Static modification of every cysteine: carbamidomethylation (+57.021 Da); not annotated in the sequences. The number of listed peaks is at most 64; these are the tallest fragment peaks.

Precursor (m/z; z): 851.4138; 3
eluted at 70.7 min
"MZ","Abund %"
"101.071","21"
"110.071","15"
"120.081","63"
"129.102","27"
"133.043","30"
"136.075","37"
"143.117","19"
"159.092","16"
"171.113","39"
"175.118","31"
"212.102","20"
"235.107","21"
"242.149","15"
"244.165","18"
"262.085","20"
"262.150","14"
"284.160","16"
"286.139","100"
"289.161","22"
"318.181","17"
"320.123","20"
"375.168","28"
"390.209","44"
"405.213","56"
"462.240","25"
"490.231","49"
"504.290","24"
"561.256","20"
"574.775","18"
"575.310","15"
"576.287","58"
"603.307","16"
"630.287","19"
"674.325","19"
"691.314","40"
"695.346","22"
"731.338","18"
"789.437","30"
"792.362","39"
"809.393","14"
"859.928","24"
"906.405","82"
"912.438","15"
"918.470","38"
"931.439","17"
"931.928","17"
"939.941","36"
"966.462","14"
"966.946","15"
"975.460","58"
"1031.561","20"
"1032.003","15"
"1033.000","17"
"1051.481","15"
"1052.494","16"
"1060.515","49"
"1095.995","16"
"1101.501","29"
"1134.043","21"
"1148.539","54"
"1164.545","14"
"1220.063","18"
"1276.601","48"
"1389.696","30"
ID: IGDFGLACTDILQKNTDWTNRN [near certain]
Modifications: only the fixed ones; Chemical formula: C109H170N32O37S; Calculated mass: 2551.2125 Da; Error: +2.8 ppm; Cleavages seen: 13 of 21; Protein match: Eukaryotic translation initiation factor 2-alpha kinase 1 (EIF2AK1, Q9BQI3); Taxon: Homo sapiens; Measured neutral mass: 2551.220 Da; Residues whose order the peaks leave open: D10-I11, L12-Q13, K14-N15, T16-N20, R21-N22
Fragment ions:
289.161 y2
906.405 y7
1148.539 y9
574.775 y9^2+
1389.696 y11
695.346 y11^2+
809.393 y13^2+
859.928 y14^2+
939.941 y15^2+
975.460 y16^2+
1032.003 y17^2+
1060.515 y18^2+
1134.043 y19^2+
1220.063 y21^2+
171.113 b2
286.139 b3
490.231 b5
603.307 b6
630.287 y10-17^2+
931.439 y15-17^2+
966.462 y16-18^2+
966.946 y16-17^2+
143.117 a2
242.149 internal LQ
262.085 internal CT
318.181 internal FGL
320.123 internal GDF
101.071 Imm-Q
120.081 Imm-F
133.043 Imm-C(cam)
159.092 Imm-W

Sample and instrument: Source organism: Homo sapiens. Experimental condition: extract: K-GG peptide immunoprecipitation; dose: 10 mg protein input. Fragmentation = HCD.